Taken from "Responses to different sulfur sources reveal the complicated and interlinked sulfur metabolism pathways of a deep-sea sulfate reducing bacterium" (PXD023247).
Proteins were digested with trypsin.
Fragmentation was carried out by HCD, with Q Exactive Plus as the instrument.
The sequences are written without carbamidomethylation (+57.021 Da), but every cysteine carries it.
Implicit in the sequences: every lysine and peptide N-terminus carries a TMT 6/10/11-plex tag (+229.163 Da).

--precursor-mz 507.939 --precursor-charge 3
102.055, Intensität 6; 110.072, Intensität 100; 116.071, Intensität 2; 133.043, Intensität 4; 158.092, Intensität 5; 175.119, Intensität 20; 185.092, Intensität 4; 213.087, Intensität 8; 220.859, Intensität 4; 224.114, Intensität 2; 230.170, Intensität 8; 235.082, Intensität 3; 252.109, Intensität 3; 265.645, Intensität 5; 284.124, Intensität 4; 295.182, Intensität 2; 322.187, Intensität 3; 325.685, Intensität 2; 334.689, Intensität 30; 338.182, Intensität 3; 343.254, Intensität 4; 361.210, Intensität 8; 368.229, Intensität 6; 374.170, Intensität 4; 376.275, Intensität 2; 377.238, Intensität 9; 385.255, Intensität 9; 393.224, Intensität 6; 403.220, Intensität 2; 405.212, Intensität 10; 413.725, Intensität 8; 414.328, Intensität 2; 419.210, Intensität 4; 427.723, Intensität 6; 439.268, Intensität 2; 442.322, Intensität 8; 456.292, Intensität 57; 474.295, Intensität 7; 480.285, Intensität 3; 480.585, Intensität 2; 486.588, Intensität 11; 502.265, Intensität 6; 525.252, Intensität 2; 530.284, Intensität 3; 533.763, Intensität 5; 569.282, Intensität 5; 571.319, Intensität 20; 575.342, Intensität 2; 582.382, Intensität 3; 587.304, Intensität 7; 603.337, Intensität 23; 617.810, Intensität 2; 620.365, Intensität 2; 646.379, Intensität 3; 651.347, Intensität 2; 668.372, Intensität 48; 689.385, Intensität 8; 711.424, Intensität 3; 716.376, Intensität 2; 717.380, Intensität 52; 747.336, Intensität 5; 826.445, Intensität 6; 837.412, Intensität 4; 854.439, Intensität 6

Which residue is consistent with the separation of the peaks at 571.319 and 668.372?
The step is 97.053; proline (P) has residue mass 97.053 and matches it.

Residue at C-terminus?
Arginine [R].

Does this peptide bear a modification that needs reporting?
No modifications to list.

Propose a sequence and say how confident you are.
1. MLENHPDAPLR (0.99)

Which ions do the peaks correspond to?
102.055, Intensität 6 [immonium E]; 110.072, Intensität 100 [immonium H]; 116.071, Intensität 2 [unknown]; 133.043, Intensität 4 [unknown]; 158.092, Intensität 5 [y1-NH3]; 175.119, Intensität 20 [y1]; 185.092, Intensität 4 [internal-PD-CO]; 213.087, Intensität 8 [internal-PD]; 220.859, Intensität 4 [unknown]; 224.114, Intensität 2 [internal-NH-CO]; 230.170, Intensität 8 [tag ion]; 235.082, Intensität 3 [unknown]; 252.109, Intensität 3 [internal-NH]; 265.645, Intensität 5 [unknown]; 284.124, Intensität 4 [internal-PDA]; 295.182, Intensität 2 [unknown]; 322.187, Intensität 3 [unknown]; 325.685, Intensität 2 [y6-H2O(2+)]; 334.689, Intensität 30 [y6(2+)]; 338.182, Intensität 3 [unknown]; 343.254, Intensität 4 [unknown]; 361.210, Intensität 8 [b1]; 368.229, Intensität 6 [y3-NH3]; 374.170, Intensität 4 [unknown]; 376.275, Intensität 2 [unknown]; 377.238, Intensität 9 [unknown]; 385.255, Intensität 9 [y3]; 393.224, Intensität 6 [unknown]; 403.220, Intensität 2 [y7(2+)]; 405.212, Intensität 10 [unknown]; 413.725, Intensität 8 [unknown]; 414.328, Intensität 2 [unknown]; 419.210, Intensität 4 [b5-NH3(2+)]; 427.723, Intensität 6 [b5(2+)]; 439.268, Intensität 2 [y4-NH3]; 442.322, Intensität 8 [unknown]; 456.292, Intensität 57 [y4]; 474.295, Intensität 7 [b2]; 480.285, Intensität 3 [unknown]; 480.585, Intensität 2 [unknown]; 486.588, Intensität 11 [unknown]; 502.265, Intensität 6 [precursor-NH3(3+)]; 525.252, Intensität 2 [b7-NH3(2+)]; 530.284, Intensität 3 [unknown]; 533.763, Intensität 5 [b7(2+)]; 569.282, Intensität 5 [b8(2+)]; 571.319, Intensität 20 [y5]; 575.342, Intensität 2 [a3]; 582.382, Intensität 3 [unknown]; 587.304, Intensität 7 [unknown]; 603.337, Intensität 23 [b3]; 617.810, Intensität 2 [b9(2+)]; 620.365, Intensität 2 [unknown]; 646.379, Intensität 3 [unknown]; 651.347, Intensität 2 [y6-NH3]; 668.372, Intensität 48 [y6]; 689.385, Intensität 8 [a4]; 711.424, Intensität 3 [unknown]; 716.376, Intensität 2 [unknown]; 717.380, Intensität 52 [b4]; 747.336, Intensität 5 [unknown]; 826.445, Intensität 6 [a5]; 837.412, Intensität 4 [b5-NH3]; 854.439, Intensität 6 [b5]
Likely interfering peptide: IVM(ox)GECGHAFR/3 at m/z 507.92, with y2 322.187, y3 393.224, b2 442.322, y4 530.284, y5 587.304, b4 646.379, y6 747.336